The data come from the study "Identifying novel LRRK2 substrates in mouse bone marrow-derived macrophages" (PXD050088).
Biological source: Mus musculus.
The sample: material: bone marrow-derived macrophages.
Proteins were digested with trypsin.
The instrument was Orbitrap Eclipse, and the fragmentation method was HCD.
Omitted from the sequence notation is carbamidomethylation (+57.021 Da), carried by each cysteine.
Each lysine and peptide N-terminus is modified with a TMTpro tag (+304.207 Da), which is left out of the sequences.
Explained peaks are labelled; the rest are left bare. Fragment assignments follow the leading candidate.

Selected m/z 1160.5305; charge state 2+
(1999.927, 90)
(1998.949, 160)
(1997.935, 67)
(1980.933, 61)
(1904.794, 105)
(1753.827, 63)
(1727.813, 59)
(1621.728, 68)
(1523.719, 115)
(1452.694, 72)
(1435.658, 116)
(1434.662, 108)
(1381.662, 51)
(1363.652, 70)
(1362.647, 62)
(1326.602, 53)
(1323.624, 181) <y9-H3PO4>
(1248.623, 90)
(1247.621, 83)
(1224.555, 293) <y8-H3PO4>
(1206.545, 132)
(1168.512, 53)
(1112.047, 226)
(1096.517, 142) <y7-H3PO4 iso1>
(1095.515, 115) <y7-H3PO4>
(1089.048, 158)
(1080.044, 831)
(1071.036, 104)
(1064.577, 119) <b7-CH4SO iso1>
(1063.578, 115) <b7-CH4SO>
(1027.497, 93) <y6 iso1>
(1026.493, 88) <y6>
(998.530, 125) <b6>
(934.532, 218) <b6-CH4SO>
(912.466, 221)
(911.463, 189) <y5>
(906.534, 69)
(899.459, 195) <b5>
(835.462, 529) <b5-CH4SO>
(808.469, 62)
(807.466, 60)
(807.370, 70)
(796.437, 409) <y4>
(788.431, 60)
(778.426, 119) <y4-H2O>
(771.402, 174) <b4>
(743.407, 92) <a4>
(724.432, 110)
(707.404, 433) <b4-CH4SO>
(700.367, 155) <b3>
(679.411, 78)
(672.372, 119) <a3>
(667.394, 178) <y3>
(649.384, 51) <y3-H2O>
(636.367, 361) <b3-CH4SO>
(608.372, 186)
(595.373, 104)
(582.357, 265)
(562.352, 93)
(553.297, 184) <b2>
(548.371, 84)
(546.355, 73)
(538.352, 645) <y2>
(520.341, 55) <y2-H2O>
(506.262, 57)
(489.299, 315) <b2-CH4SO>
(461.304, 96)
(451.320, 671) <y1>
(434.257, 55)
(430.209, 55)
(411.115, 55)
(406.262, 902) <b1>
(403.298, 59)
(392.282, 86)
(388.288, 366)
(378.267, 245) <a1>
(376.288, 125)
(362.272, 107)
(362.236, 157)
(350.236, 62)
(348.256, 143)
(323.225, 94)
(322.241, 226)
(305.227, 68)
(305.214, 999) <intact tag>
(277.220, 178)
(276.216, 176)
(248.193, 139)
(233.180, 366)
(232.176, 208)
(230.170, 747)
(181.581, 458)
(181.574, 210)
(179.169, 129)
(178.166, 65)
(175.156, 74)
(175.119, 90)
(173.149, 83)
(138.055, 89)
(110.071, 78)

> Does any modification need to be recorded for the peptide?
Yes, it carries oxidation on M2 and phosphorylation on S8.

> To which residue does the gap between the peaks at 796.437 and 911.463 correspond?
Observed difference: 115.026. Matching residue: aspartate (D). Residue mass: 115.027.

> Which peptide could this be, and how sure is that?
TM[+15.9949]FAQVES[+79.9663]DDEESK (prob. 0.99)

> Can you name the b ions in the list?
b1, b2, b3, b4, b5 and b6.

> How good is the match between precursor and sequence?
Expected m/z 1160.5310; deviation -0.4 ppm.